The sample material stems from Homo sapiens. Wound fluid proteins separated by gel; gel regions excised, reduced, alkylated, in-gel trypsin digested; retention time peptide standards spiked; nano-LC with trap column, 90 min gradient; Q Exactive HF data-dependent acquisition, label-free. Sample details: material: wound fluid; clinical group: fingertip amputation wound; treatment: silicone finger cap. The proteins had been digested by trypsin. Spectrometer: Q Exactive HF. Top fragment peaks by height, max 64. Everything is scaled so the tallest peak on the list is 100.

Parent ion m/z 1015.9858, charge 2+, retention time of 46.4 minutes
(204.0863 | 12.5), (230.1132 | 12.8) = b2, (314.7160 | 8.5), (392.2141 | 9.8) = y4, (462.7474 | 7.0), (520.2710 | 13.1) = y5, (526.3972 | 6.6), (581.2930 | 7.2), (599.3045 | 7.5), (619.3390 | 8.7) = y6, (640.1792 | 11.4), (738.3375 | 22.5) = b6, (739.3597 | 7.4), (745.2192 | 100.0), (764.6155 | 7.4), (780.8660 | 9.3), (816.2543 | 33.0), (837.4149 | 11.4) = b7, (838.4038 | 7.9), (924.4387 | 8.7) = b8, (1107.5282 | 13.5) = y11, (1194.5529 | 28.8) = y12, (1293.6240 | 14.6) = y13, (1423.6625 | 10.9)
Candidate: TQIEHEVSSSGQEVQSSAK
Confidence: 90%
Not ruled out: n/a
Mods: none; Chemical formula: C82H135N25O35; Calculated mass: 2029.9552 Da; Precursor error: +0.9 ppm; Matched intensity: 38%; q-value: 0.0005; From protein: Keratin, type I cytoskeletal 9 (KRT9, P35527); Location: 350-368; Observed mass: 2029.957 Da; Termini: one end was not made by the enzyme; Order not shown by the fragments: T1-Q2, I3-E6, S9-E13, S16-K19